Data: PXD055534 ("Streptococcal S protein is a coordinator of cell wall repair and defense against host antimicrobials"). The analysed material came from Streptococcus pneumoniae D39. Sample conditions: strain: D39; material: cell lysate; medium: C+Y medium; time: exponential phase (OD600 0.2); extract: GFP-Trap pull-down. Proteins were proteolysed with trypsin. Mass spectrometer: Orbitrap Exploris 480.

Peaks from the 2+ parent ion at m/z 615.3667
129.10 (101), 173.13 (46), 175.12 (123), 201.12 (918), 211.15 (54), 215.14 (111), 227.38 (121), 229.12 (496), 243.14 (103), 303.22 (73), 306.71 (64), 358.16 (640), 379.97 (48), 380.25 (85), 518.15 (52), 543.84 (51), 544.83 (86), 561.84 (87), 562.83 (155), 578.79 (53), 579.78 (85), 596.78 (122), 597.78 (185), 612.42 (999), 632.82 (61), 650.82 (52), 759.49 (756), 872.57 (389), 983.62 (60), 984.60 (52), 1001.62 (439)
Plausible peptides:
1. DIEIFPVLKR - secure
Mods: none | Bonds covered: 6 of 9 | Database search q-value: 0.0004 | Protein match: UPF0371 protein SPD_0310 (SPD_0310, Q04MC1) | Protein positions: 255-264 | Species: Streptococcus pneumoniae
Marked peaks:
175.12	y1+
201.12	a2+
215.14	int IE-CO
229.12	b2+
243.14	int IE
303.22	y2+
306.71	y5++
358.16	b3+
380.25	y6++
612.42	y5+
759.49	y6+
872.57	y7+
983.62	y8-H2O+
1001.62	y8+